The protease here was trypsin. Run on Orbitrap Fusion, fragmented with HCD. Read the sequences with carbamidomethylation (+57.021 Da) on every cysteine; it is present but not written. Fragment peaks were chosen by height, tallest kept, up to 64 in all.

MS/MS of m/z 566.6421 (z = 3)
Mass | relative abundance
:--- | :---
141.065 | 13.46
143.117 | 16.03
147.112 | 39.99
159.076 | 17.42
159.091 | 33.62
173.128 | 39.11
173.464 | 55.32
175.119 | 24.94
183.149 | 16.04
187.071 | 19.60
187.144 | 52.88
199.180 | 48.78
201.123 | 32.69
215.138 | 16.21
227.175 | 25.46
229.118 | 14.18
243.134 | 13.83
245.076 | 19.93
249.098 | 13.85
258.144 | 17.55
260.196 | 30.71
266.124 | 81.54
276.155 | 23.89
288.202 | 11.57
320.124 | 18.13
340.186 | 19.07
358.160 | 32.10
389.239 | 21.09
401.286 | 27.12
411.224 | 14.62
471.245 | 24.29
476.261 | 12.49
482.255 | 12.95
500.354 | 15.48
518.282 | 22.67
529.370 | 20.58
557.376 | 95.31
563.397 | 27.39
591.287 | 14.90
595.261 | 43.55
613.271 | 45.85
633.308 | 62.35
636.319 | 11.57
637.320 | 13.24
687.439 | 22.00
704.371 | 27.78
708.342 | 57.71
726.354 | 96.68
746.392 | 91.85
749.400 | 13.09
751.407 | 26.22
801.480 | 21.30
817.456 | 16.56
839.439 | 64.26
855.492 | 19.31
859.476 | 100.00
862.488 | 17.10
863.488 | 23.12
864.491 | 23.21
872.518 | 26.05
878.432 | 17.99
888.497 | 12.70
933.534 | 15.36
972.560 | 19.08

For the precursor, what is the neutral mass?
With 1.00728 as the proton mass, (m/z − 1.00728) × 3 = 1696.904 Da.

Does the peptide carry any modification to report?
No, there is none to report.

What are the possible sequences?
HQPYSLILLDEIEK - 99%

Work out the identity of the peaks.
859.476: y7
726.354: b6
746.392: y6
266.124: b2
839.439: b7
633.308: y5
708.342: b6-H2O
199.180: LI-CO internal
613.271: b5
595.261: b5-H2O
147.112: y1
173.128: SL-CO internal
201.123: SL internal
358.160: LDE internal
227.175: LI internal
471.245: LLDE internal
276.155: y2
518.282: y4
389.239: y3
245.076: DE internal
972.560: y8
258.144: y2-H2O
215.138: EI-CO internal
229.118: LD internal
249.098: b2-NH3
243.134: EI internal

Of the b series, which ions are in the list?
b2, b5, b6 and b7.

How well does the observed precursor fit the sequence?
The calculated value is m/z 566.6418, and the resulting error is +0.5 ppm.

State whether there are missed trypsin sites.
None.

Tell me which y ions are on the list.
y1, y2, y3, y4, y5, y6, y7 and y8.